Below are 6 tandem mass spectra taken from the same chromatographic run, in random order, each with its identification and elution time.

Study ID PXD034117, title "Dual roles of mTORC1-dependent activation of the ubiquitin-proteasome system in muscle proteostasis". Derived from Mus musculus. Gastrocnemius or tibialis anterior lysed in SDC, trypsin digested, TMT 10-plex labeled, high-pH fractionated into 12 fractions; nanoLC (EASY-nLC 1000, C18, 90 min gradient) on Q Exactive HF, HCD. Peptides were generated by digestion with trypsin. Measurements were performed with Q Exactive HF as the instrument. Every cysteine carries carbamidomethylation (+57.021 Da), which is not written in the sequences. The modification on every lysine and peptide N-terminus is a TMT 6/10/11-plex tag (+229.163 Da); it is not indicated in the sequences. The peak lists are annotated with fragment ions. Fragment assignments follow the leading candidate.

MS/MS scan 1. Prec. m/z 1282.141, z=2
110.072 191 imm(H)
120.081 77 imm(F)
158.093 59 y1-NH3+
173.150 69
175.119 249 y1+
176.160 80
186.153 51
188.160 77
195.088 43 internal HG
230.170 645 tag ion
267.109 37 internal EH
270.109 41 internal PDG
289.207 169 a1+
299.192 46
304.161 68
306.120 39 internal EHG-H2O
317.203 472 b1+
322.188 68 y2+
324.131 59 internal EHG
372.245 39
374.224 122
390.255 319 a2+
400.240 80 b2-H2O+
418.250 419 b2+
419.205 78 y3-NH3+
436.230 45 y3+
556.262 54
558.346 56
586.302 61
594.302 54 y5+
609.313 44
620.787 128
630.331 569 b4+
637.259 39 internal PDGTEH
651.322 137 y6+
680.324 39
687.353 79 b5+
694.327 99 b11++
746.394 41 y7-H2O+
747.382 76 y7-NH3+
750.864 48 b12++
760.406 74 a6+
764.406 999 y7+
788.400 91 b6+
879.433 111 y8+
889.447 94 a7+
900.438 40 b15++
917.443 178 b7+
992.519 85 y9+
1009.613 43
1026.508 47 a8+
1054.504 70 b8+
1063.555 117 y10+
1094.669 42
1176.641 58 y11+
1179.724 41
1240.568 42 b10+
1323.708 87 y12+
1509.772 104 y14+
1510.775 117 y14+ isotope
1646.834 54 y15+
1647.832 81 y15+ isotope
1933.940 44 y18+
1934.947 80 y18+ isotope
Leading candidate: STPDGTEHGEFLALDLGGTNFR
Reliability: firm, 99%
Not ruled out: none
Retention time: 69.7 min

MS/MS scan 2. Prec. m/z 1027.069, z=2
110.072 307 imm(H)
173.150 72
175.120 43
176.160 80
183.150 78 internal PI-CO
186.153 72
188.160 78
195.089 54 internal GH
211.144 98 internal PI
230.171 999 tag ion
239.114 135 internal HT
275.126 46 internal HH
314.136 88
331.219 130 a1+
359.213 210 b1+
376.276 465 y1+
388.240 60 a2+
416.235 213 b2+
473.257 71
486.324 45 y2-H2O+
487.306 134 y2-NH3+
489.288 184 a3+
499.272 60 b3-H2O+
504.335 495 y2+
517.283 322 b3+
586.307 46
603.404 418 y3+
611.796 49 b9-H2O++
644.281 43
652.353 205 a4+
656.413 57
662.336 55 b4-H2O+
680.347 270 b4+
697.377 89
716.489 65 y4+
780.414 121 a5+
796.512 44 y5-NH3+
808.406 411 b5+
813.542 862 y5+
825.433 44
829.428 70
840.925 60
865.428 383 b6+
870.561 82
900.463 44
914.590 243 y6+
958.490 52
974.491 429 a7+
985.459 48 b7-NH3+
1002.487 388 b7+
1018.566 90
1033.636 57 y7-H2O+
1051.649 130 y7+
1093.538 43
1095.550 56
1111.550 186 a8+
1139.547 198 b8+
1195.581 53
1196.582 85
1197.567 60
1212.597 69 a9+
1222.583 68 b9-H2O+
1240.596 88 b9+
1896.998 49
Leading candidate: EGTYQGHHTPIVQK
Reliability: firm, 99%
Not ruled out: none
Retention time: 28.5 min

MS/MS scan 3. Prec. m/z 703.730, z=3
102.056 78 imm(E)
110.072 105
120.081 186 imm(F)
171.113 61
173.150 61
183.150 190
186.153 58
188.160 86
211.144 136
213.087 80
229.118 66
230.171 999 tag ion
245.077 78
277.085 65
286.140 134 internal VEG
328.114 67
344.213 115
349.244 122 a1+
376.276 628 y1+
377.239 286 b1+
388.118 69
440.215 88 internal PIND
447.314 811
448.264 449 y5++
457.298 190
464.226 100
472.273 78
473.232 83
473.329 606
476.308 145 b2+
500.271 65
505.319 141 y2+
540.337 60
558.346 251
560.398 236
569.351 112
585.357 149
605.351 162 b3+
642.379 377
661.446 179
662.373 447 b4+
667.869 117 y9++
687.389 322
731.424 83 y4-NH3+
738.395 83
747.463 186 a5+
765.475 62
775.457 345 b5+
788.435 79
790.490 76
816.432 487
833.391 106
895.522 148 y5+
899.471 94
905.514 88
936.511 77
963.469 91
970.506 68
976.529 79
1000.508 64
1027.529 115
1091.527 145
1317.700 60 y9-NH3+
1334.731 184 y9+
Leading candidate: FVEGLPINDFSREK
Reliability: firm, 99%
Not ruled out: none
Another precursor seems to contribute: NLTEEM[Oxidation]AGLDETIAK [z=3] - y2+ 447.314, b2+ 457.298, b3+ 558.346, y3+ 560.398, y4+ 661.446, b4+ 687.389, y5+ 790.490, b5+ 816.432, y6+ 905.514, b6+ 963.469, b8+ 1091.527
Retention time: 70.4 min

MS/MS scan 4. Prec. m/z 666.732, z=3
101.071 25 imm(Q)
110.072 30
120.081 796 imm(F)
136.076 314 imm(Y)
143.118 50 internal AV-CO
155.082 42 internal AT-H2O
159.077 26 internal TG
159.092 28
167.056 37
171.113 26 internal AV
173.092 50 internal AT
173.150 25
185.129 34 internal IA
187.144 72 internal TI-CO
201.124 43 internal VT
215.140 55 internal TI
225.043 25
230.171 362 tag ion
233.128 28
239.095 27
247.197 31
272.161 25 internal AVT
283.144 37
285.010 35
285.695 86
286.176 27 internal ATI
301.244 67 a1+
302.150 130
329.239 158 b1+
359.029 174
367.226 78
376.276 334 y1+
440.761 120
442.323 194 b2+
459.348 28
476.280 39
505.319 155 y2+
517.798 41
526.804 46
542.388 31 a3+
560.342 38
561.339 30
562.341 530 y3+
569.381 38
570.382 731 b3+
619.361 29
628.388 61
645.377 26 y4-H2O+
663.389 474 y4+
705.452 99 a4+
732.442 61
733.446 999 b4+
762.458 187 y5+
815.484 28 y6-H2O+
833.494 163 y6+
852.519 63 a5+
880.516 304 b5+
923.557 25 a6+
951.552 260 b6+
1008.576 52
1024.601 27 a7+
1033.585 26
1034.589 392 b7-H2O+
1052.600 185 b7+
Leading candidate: VIQYFATIAVTGEK
Reliability: firm, 99%
Not ruled out: none
Retention time: 91.0 min

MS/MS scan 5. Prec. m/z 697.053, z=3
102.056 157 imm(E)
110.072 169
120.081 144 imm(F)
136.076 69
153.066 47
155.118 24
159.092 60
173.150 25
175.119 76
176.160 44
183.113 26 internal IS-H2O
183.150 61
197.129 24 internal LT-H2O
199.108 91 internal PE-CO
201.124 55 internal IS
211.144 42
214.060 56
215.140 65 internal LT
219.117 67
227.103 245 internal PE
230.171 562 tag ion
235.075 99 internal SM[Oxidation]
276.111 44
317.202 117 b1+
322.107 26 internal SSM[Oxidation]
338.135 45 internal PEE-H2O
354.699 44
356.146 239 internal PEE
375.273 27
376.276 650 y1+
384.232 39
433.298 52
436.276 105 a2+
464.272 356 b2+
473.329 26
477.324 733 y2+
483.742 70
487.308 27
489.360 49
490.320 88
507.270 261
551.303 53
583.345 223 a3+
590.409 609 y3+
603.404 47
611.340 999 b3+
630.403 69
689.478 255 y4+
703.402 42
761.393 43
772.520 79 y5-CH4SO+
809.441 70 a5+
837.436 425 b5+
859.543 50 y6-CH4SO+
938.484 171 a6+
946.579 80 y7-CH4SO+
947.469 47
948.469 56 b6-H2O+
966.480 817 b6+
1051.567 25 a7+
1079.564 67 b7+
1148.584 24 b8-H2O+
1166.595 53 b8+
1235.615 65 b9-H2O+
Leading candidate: SFFPEEISSM[Oxidation]VLTK
Reliability: firm, 99%
Not ruled out: none
Retention time: 84.3 min

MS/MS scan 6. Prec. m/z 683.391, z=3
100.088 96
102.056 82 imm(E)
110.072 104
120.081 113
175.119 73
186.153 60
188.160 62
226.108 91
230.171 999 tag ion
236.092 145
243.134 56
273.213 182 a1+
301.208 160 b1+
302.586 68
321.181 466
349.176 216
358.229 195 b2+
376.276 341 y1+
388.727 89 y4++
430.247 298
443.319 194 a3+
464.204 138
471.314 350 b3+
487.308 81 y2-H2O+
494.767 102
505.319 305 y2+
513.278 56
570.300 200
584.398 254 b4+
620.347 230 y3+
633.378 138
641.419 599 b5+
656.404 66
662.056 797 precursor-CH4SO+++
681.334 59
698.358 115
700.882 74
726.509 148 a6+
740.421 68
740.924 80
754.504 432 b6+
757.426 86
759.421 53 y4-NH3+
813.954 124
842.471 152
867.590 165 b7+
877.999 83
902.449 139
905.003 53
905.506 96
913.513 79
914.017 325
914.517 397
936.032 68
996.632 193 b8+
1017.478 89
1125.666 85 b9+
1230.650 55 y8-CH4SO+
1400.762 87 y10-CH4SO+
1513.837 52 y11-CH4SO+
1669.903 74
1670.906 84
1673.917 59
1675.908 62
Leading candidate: AGLLGLLEEM[Oxidation]RDEK
Reliability: firm, 99%
Not ruled out: none
Retention time: 73.5 min